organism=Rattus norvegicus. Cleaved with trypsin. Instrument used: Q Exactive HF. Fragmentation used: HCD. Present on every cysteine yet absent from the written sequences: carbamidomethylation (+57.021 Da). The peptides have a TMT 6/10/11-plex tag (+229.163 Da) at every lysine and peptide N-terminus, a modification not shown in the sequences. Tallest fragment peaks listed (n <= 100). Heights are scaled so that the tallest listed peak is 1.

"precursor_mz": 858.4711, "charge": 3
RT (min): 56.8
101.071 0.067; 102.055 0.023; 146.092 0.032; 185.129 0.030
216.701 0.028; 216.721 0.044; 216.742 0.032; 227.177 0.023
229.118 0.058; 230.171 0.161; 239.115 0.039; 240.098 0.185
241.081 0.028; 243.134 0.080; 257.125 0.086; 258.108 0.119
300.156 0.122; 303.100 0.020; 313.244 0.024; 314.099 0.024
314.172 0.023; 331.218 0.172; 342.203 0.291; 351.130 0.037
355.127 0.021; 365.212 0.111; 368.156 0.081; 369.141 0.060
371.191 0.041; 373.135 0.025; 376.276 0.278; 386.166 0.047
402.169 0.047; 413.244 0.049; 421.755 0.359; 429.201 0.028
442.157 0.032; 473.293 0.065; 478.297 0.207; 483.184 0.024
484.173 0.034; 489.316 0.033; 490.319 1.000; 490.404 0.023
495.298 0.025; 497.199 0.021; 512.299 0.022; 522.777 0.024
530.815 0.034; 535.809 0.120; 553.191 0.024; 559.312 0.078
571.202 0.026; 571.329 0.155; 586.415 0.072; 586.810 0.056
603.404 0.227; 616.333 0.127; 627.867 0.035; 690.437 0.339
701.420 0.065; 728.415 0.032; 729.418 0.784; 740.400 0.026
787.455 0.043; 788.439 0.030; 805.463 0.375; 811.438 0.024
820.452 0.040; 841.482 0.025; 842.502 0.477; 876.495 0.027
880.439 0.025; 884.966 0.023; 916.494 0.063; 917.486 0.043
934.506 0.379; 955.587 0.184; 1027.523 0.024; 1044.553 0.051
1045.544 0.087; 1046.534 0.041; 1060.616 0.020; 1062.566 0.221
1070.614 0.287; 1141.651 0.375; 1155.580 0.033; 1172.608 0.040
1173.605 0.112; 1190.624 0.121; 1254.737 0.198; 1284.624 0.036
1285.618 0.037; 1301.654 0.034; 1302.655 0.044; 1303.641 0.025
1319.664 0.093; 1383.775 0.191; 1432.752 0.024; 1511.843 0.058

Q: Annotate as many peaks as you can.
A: 376.276 = y1 +K, 490.319 = y2 +N, 603.404 = y3 +I, 690.437 = y4 +S, 805.463 = y5 +D, 934.506 = y6 +E, 1062.566 = y7 +Q, 1190.624 = y8 +Q, 1319.664 = y9 +E, 1432.752 = y10 +L, 331.218 = b1 +T, 559.312 = b3 +PM, 616.333 = b4 +G, 729.418 = b5 +I, 842.502 = b6 +I, 955.587 = b7 +L, 1070.614 = b8 +D, 1141.651 = b9 +A, 1254.737 = b10 +L, 1383.775 = b11 +E, 1511.843 = b12 +Q, 473.293 = y2-NH3, 787.455 = y5-H2O, 788.439 = y5-NH3, 916.494 = y6-H2O, 917.486 = y6-NH3, 1044.553 = y7-H2O, 1045.544 = y7-NH3, 522.777 = y7-H2O 2+, 1172.608 = y8-H2O, 1173.605 = y8-NH3, 586.810 = y8-H2O 2+, 1301.654 = y9-H2O, 701.420 = a5, 185.129 = internal AL, 227.177 = internal II, 229.118 = internal LD, 240.098 = internal EQ-H2O, 243.134 = internal LE, 257.125 = internal QQ, 258.108 = internal EQ, 300.156 = internal LDA, 314.172 = internal ALE, 342.203 = internal ILD, 355.127 = internal QED-H2O, 368.156 = internal EQQ-H2O, 371.191 = internal LEQ, 373.135 = internal QED, 386.166 = internal EQQ, 429.201 = internal DALE, 101.071 = Q immonium, 102.055 = E immonium, 230.171 = whole tag, 1302.655 = y9-H2O isotope

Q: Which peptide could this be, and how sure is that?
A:
1. TPMGIILDALEQQEDSINK 99%

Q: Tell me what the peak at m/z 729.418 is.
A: What appears at m/z 729.418 is b5, namely the first 5 residues (TPMGI), charge 1+.

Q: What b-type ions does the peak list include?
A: b1, b3, b4, b5, b6, b7, b8, b9, b10, b11 and b12.

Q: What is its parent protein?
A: PRA1 family protein 3 (Arl6ip5, Q9ES40), residues 160 to 178.